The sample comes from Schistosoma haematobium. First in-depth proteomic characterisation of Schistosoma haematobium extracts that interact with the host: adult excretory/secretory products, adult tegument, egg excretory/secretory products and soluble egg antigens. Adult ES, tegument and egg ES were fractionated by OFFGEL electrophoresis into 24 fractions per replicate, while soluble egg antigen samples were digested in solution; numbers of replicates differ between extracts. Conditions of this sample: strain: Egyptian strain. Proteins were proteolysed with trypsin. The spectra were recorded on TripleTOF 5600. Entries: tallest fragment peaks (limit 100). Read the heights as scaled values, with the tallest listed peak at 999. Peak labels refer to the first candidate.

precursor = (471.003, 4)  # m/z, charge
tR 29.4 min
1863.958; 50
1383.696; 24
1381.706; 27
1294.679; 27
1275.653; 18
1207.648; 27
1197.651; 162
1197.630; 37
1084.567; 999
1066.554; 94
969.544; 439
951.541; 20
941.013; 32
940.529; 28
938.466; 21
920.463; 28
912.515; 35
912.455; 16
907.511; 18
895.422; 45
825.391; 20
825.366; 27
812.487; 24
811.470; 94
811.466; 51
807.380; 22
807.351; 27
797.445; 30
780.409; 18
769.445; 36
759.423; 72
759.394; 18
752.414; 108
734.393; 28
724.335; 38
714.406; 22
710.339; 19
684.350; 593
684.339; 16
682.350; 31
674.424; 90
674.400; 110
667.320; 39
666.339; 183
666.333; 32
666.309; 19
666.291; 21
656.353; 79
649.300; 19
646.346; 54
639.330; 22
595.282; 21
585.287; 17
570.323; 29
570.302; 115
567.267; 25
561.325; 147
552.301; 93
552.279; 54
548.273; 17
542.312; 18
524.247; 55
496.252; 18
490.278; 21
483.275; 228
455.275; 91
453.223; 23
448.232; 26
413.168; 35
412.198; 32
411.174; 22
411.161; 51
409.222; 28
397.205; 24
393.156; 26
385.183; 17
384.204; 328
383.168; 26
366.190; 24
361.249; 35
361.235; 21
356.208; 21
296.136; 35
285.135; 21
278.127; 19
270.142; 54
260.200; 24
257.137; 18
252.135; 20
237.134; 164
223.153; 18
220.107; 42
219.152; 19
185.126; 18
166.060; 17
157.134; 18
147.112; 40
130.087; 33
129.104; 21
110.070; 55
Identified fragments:
y1 +K: 147.112
y2 +L: 260.200
y3 +T: 361.249
y4 +E: 490.278
y5 +A: 561.325
y6 +I: 674.400
y7 +H: 811.466
y8 +T: 912.515
y9 +G: 969.544
y10 +D: 1084.567
y11 +I: 1197.651
y12 2+ +N: 656.353
b2 +VH: 237.134
b3 +F: 384.204
b4 +V: 483.275
b5 +S: 570.302
b6 +N: 684.350
b7 +I: 797.445
b8 +D: 912.455
y1-H2O: 129.104
y1-NH3: 130.087
y9-H2O: 951.541
y10-H2O: 1066.554
y12-NH3: 1294.679
y13-NH3: 1381.706
b3-H2O: 366.190
b5-H2O: 552.301
b6-H2O: 666.333
b6-NH3: 667.320
b7-NH3: 780.409
b8-NH3: 895.422
b11-H2O 2+: 595.282
a3: 356.208
a4: 455.275
a5: 542.312
internal-GTH-H2O: 278.127
internal-HF: 285.135
internal-GTH: 296.136
internal-GTHI: 409.222
internal-DGTH: 411.161
immonium H: 110.070
Assignment: VHFVSNIDGTHIAETLK
Reliability: 99%
Modified residues: none; Formula: C84H133N23O26; Cleavages seen: 15 of 16; Protein's organism: Schistosoma haematobium; Order not fixed by the main ion series: V1-H2